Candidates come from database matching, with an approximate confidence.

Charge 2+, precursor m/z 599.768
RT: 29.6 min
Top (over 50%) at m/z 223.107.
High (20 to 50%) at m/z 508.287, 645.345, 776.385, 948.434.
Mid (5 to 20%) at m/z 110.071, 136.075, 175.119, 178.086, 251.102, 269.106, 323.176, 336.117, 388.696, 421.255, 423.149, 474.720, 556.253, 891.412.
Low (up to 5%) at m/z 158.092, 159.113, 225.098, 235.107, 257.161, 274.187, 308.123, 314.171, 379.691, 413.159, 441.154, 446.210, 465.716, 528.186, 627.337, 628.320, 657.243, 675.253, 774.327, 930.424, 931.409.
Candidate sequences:
  SYGDMHSFVR: 0.99
Modifications: none
Order taken from the database: none
Fragment annotation: 223.107 a2, 948.434 y8, 508.287 y4, 645.345 y5, 776.385 y6, 136.075 immonium Y, 175.119 y1, 323.176 y5(2+), 110.071 immonium H, 251.102 b2, 474.720 y8(2+), 421.255 y3, 891.412 y7, 388.696 y6(2+), 336.117 internal YGD, 556.253 y9(2+), 269.106 internal MH, 423.149 b4, 314.171 y5-H2O(2+), 308.123 b3, 274.187 y2, 930.424 y8-H2O, 628.320 y5-NH3, 465.716 y8-H2O(2+), 441.154 internal GDMH, 225.098 internal HS, 257.161 y2-NH3, 446.210 y7(2+), 931.409 y8-NH3, 627.337 y5-H2O, 379.691 y6-H2O(2+), 235.107 internal SF, 158.092 y1-NH3

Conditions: Recorded for this sample: run type: standard. Fragmentation: HCD. Material: synthetic peptides.